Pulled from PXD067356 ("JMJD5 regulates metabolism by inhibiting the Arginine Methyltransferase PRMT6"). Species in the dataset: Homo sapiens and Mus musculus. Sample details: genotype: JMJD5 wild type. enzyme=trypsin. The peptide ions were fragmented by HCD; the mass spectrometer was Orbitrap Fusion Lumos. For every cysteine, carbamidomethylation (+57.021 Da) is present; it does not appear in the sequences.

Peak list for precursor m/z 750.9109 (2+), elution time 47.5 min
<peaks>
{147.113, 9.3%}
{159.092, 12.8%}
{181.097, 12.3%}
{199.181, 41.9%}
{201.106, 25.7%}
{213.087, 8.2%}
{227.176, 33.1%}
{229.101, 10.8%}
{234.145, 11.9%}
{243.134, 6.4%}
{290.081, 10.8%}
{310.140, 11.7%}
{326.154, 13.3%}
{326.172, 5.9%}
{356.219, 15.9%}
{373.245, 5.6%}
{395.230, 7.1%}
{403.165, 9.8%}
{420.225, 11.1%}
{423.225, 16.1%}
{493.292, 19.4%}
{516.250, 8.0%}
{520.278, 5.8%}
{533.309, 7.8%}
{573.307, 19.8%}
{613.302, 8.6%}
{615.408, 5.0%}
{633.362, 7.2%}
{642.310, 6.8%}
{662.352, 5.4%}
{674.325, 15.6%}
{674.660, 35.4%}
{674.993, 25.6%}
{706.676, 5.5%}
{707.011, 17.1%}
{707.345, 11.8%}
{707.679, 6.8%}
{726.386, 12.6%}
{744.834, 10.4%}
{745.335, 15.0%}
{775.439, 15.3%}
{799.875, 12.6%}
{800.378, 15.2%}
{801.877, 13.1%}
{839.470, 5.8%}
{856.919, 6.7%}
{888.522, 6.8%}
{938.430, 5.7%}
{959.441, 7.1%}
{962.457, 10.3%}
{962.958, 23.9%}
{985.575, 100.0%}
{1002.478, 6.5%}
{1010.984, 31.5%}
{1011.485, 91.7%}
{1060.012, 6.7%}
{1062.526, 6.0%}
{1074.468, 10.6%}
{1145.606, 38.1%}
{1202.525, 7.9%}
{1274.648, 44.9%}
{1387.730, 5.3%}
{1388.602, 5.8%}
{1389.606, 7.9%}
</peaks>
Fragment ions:
ion	m/z
y1	147.113
y5	615.408
y6	775.439
y7	888.522
y8	985.575
y8^2	493.292
y9	1145.606
y9^2	573.307
y10	1274.648
y11	1387.730
b2	227.176
b3	356.219
b4	516.250
b5	613.302
b6	726.386
a2	199.181
LEC internal	403.165
Candidate sequences:
- ILECPICLELIK [0.99]
PTMs: only the fixed ones; Share of listed intensity explained: 39%; Measured neutral mass: 1499.807 Da; Residues the ladder does not order: L8-I11
Probably mixed in: MPPPDLPLWQDCHELWSK (3+, m/z 750.36): b2 229.101, y2 234.145, b3 326.154, y3 420.225, y4 533.309, y5 662.352, y7 959.441, y8 1074.468, y9 1202.525, y10 1388.602